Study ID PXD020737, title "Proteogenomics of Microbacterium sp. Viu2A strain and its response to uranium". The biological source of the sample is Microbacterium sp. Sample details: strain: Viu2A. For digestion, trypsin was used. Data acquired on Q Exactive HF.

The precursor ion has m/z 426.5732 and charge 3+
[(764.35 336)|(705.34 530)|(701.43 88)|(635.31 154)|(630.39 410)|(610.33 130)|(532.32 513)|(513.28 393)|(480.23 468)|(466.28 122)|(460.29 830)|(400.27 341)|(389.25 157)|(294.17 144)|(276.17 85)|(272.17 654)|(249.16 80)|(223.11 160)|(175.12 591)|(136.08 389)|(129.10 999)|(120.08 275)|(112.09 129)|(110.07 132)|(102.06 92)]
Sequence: RHEGPAGIALTR (99%)
PTMs: none
Elemental formula: C54H92N20O16
Calculated mass: 1276.7000 Da
Error: -1.8 ppm
Intensity explained: 45%
Bond coverage: 9 of 11
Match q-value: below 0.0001
Observed mass: 1276.698 Da
Residues the ladder does not order: R1-H2, E3-G4
Annotated peaks:
mz,ion
102.06,immonium E
110.07,immonium H
112.09,immonium R-NH3
175.12,y1
276.17,y2
294.17,b2
389.25,y3
460.29,y4
480.23,b4
630.39,y6
701.43,y7
705.34,b7